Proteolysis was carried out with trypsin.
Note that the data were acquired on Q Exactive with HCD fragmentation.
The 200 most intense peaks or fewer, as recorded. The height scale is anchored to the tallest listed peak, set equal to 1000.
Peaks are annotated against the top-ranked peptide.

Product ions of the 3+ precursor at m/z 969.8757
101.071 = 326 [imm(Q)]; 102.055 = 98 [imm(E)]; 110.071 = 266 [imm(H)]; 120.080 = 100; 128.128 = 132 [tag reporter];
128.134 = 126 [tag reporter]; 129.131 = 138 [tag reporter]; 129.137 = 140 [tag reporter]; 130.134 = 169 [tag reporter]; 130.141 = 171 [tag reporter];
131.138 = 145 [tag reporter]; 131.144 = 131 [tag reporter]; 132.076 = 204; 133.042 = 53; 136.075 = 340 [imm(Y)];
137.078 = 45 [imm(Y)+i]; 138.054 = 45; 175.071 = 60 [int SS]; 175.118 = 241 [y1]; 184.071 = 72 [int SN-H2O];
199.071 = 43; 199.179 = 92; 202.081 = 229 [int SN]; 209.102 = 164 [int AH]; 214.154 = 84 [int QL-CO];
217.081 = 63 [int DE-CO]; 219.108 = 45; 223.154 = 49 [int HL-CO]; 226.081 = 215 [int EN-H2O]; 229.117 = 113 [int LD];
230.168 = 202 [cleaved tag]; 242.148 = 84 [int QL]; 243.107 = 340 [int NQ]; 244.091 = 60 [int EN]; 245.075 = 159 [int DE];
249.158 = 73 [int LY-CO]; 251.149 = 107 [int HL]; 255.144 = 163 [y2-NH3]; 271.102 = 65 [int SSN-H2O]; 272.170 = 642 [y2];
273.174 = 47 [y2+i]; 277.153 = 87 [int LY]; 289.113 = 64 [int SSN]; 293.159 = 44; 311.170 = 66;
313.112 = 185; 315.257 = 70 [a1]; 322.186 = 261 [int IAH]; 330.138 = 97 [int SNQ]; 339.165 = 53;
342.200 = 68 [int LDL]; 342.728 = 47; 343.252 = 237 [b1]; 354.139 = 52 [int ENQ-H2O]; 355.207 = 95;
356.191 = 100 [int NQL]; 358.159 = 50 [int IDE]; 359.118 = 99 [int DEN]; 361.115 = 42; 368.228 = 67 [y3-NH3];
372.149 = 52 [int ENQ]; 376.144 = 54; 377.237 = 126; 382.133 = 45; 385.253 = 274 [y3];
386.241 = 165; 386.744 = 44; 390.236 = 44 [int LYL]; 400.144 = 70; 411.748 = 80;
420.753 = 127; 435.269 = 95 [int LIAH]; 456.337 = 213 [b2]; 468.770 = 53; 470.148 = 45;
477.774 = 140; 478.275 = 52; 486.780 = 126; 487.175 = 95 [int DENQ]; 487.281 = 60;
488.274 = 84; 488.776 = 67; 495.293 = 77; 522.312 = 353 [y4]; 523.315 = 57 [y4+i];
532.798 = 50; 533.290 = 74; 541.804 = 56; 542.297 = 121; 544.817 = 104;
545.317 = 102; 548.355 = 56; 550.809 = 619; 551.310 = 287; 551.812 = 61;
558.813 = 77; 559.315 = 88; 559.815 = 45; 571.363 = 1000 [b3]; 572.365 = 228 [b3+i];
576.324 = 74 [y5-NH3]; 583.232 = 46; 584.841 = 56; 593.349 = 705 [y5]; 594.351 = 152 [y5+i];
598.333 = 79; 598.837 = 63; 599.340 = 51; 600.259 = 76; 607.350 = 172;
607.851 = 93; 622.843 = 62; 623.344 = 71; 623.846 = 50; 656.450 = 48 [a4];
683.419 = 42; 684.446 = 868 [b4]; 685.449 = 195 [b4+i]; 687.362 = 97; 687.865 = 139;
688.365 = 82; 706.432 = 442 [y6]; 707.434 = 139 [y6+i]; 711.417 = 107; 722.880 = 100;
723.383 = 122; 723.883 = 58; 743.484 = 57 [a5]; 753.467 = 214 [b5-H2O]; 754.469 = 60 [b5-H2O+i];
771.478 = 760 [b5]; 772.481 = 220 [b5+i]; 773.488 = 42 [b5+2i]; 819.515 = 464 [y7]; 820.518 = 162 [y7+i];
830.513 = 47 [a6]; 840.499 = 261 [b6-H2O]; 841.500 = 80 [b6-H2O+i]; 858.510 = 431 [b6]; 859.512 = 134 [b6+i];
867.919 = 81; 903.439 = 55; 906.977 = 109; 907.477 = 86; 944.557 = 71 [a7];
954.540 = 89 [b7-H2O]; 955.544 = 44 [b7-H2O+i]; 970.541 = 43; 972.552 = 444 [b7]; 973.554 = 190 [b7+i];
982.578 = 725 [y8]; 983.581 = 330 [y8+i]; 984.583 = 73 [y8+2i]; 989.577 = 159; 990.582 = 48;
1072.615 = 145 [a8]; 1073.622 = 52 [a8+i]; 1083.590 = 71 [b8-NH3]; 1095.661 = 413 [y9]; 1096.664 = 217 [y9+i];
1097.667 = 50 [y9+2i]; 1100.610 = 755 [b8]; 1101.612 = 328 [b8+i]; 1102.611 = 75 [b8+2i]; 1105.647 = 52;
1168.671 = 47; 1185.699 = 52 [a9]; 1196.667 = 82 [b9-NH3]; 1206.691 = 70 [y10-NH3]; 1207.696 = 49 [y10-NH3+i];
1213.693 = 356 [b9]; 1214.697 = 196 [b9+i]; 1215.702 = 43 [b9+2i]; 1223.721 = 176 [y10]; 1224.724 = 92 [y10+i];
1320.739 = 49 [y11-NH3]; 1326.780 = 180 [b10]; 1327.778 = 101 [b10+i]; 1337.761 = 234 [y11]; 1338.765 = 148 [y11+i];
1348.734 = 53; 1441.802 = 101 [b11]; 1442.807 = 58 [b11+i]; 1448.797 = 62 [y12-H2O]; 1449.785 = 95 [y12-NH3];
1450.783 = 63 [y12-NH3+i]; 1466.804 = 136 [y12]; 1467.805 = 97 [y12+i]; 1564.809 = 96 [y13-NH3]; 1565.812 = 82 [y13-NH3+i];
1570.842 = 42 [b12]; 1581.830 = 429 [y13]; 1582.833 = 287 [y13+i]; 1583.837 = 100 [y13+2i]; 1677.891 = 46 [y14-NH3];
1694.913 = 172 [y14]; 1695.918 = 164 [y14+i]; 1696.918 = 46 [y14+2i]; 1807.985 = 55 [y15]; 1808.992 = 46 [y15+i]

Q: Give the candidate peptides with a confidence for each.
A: (tmt)-LLDLSSNQLIDENQLYLIAHLPR (very high)

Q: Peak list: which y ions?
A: y1, y2, y3, y4, y5, y6, y7, y8, y9, y10, y11, y12, y13, y14 and y15.

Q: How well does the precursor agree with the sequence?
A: Referenced to the computed m/z of 969.8762, the error is -0.5 ppm.